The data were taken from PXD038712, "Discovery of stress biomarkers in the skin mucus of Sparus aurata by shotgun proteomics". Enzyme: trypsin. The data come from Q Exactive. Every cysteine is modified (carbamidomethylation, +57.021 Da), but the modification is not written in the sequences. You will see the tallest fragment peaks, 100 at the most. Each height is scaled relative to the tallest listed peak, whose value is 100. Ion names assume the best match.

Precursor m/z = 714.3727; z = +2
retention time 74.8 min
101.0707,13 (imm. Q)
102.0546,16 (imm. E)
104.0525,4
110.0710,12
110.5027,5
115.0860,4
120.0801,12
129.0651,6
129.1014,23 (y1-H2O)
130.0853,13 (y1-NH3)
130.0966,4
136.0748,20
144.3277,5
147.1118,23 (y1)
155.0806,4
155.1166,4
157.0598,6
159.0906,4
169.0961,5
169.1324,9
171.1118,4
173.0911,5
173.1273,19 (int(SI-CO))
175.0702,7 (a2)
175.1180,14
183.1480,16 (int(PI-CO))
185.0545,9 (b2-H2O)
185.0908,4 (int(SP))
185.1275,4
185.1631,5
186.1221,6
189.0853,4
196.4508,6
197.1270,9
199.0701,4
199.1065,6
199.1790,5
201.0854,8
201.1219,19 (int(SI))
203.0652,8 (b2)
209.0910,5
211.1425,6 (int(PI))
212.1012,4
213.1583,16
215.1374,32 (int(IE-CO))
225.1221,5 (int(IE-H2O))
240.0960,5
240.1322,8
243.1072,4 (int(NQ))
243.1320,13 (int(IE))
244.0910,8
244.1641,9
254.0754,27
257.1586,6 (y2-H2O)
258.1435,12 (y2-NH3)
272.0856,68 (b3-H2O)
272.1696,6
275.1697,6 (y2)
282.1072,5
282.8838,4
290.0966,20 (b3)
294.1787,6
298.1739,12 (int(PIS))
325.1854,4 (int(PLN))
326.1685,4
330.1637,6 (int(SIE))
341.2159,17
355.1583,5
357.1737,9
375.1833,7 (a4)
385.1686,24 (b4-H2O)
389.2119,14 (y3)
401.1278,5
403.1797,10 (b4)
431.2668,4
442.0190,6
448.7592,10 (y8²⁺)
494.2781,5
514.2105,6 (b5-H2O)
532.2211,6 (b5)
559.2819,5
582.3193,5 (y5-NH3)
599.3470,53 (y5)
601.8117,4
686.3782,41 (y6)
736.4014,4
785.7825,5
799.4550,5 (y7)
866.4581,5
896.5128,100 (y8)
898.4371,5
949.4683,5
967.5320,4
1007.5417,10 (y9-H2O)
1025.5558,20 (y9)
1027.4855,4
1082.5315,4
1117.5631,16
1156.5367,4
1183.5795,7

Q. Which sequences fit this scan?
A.
  DSSIEPISPLNQK (0.99)

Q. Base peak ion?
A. At m/z 896.5128 the ion is y8, which denotes the last 8 residues (PISPLNQK), charge 1+.

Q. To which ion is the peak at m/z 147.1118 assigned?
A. mz=147.1118; ion=y1; description=the last residue (K), charge 1+